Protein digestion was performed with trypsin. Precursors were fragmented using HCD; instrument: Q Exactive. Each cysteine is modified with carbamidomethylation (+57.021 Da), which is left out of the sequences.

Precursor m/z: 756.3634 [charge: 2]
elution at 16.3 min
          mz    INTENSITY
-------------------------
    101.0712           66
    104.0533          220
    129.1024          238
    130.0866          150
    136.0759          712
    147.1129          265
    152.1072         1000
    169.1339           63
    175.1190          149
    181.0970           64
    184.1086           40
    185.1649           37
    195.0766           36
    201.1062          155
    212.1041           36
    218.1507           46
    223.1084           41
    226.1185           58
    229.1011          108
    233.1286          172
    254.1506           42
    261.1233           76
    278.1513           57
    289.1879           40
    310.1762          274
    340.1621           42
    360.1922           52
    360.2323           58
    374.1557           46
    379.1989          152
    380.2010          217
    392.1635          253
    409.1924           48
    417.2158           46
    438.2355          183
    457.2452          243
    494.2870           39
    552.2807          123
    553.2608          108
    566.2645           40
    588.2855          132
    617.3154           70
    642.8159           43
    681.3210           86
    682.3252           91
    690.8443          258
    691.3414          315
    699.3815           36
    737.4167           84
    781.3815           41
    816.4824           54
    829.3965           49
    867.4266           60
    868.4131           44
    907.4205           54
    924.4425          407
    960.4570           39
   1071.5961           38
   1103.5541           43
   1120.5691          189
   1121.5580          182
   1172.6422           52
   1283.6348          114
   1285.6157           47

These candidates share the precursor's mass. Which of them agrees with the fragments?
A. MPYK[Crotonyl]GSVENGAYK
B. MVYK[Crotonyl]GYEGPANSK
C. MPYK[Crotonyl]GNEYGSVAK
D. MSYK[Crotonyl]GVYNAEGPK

Answer: A (MPYK[Crotonyl]GSVENGAYK). For the b and y ions, the match counts are 15 for A, 2 for B, 10 for C and 2 for D.

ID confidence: 0.99
Assigned peaks:
immonium Y	136.0759
y9	924.4425
y12++ M+1	691.3414
y2	310.1762
y1	147.1129
y12++	690.8443
b3	392.1635
internal PYK[Crotonyl]	457.2452
y1-H2O	129.1024
immonium M	104.0533
y10	1120.5691
y4	438.2355
internal PY-CO	233.1286
a2	201.1062
y1-NH3	130.0866
b4	588.2855
y5	552.2807
y11	1283.6348
b2	229.1011
y12-NH3++	682.3252
y6	681.3210
internal PY	261.1233
y8	867.4266
y9-NH3	907.4205
internal YK[Crotonyl]	360.1922
internal YK[Crotonyl]G	417.2158
b3-H2O	374.1557
internal K[Crotonyl]G	254.1506
b10++	566.2645
b8	960.4570